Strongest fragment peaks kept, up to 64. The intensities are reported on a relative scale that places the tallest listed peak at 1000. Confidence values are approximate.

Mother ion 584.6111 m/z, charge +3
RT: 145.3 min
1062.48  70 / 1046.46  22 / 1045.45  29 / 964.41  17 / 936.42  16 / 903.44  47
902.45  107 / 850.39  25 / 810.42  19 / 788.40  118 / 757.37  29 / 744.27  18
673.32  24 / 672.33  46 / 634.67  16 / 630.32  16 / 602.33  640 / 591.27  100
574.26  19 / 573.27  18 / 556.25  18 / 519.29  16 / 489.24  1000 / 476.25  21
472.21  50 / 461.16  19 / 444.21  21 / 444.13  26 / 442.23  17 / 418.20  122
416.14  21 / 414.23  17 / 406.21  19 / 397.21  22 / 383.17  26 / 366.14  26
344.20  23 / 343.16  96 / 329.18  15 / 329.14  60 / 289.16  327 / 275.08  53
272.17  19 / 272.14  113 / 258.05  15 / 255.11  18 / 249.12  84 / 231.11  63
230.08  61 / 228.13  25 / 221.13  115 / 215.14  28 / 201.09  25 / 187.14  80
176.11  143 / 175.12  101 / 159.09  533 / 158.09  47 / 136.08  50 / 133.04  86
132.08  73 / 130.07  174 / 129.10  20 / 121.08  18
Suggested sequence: FTINDVC[Carbamidomethyl]NWLAENR (high, 99%)
Modified residues: carbamidomethylation on C7
Molecular formula: C76H114N22O24S
Calculated monoisotopic mass: 1750.8097 Da
Precursor mass error: +1.0 ppm
Backbone bonds with an ion: 11 of 13
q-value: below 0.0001
Protein match: SAM domain-containing protein (MEDL_4681, A0A8S3PYR3)
Position in protein: 14-27
Taxon: Mytilus edulis
Neutral mass: 1750.811 Da
Annotated peaks: 175.12 is y1, 289.16 is y2, 418.20 is y3, 489.24 is y4, 602.33 is y5, 788.40 is y6, 902.45 is y7, 1062.48 is y8, 249.12 is b2, 476.25 is b4, 591.27 is b5, 964.41 is b8, 158.09 is y1-17, 272.14 is y2-17, 472.21 is y4-17, 1045.45 is y8-17, 231.11 is b2-18, 344.20 is b3-18, 574.26 is b5-17, 672.33 is b6-18, 673.32 is b6-17, 221.13 is a2, 936.42 is a8, 187.14 is int TI-28, 201.09 is int AE, 215.14 is int TI, 228.13 is int IN, 230.08 is int ND, 275.08 is int C[Carbamidomethyl]N, 329.14 is int NDV, 329.18 is int TIN, 343.16 is int IND, 442.23 is int INDV, 461.16 is int C[Carbamidomethyl]NW, 133.04 is imm(C(cam)), 159.09 is imm(W)

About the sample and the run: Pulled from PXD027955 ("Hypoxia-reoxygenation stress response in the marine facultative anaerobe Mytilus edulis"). Organism: Mytilus edulis. Protease for the digest: trypsin. For these measurements the instrument was Q Exactive.